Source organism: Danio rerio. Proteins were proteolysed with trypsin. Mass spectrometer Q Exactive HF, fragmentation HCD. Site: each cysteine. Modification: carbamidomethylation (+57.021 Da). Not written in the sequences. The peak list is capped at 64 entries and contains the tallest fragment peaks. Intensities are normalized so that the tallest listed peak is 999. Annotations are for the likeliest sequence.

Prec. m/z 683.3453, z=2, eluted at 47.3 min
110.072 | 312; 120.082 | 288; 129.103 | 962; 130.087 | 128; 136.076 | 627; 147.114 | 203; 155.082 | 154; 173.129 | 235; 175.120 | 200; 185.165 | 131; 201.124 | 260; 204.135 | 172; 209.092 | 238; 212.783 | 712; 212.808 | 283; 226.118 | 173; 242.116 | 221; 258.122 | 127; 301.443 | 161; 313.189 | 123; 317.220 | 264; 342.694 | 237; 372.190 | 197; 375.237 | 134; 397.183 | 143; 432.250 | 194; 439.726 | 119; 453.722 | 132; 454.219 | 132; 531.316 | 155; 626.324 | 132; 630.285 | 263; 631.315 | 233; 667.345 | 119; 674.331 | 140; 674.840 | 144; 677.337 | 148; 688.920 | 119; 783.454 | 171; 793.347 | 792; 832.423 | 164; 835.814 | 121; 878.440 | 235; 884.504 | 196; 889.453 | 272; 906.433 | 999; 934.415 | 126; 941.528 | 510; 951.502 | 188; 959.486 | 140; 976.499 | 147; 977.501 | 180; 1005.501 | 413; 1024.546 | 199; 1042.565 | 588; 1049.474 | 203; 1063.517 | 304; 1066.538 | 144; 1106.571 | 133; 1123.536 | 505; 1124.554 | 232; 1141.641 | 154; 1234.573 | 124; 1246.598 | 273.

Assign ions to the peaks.
y(1) = 147.114, y(2) = 204.135, y(3) = 317.220, y(4) = 432.250, y(5) = 531.316, y(8) = 951.502, y(9) = 1066.538, y(10) = 1123.536, y(11)^2 = 626.324, b(9) = 1049.474, y(1)-H2O = 129.103, y(1)-NH3 = 130.087, b(2)-NH3 = 226.118, b(4)-H2O = 397.183, p-NH3^2 = 674.840, immonium F = 120.082

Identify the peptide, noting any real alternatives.
* NKGDCFIVDLGK (99%)

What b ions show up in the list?
b9.

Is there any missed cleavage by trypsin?
It contains 1, located after K2.